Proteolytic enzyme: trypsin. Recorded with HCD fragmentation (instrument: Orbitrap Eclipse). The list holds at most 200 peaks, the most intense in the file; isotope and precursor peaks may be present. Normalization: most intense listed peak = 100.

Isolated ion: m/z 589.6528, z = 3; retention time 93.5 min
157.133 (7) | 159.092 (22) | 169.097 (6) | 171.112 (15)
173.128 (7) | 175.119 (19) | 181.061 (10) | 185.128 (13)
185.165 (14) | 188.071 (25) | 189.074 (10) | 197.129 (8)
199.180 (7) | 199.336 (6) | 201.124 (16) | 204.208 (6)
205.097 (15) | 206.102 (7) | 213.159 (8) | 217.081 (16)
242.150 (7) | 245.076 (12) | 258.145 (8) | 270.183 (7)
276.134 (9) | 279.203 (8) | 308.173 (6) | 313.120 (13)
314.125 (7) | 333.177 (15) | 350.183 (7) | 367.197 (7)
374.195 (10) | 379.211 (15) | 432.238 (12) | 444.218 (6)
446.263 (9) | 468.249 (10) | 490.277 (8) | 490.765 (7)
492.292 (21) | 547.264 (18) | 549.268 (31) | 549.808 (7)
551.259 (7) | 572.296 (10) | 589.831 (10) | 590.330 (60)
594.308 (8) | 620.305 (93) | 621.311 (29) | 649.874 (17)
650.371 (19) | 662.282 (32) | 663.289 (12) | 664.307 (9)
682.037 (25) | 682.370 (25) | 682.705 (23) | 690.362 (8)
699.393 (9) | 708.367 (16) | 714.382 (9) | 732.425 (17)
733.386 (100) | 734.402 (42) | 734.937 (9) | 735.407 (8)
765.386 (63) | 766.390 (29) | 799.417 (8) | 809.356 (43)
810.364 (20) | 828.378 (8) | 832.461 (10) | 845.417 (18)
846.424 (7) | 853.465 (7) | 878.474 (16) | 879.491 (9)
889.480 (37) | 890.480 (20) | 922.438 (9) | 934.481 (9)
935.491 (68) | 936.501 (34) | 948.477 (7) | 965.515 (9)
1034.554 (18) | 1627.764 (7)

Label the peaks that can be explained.
ion	m/z
y3 +GEK	333.177
y4 +I	446.263
y5 +C	549.268
y6 +A	620.305
y7 +I	733.386
y7 2+	367.197
y8 +V	832.461
y9 +G	889.480
b2 +VA	171.112
b3 +H	308.173
b4 +A	379.211
b5 +L	492.292
b7 +SE	708.367
b8 +G	765.386
b9 +L	878.474
b10 +G	935.491
b10 2+	468.249
b11 +V	1034.554
y2-H2O	258.145
b7-H2O	690.362
b8-H2O 2+	374.195
int AL-CO	157.133
int LS-CO	173.128
int AL	185.128
int VI-CO	185.165
int LS	201.124
int VI	213.159
int SE	217.081
y6 13C	621.311
b8 13C	766.390
y9 13C	890.480
b10 13C	936.501

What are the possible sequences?
1. VAHALSEGLGVIACIGEK: firm

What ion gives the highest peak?
The peak at m/z 733.386 is the ion y7, which here means the last 7 residues (IACIGEK), charge 1+.

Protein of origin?
Triosephosphate isomerase (A0A8C2N272), residues 151 to 168; the same sequence is also encoded elsewhere (other genes: 1).

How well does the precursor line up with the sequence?
Using the theoretical m/z of 589.6538, one obtains an error of -1.7 ppm.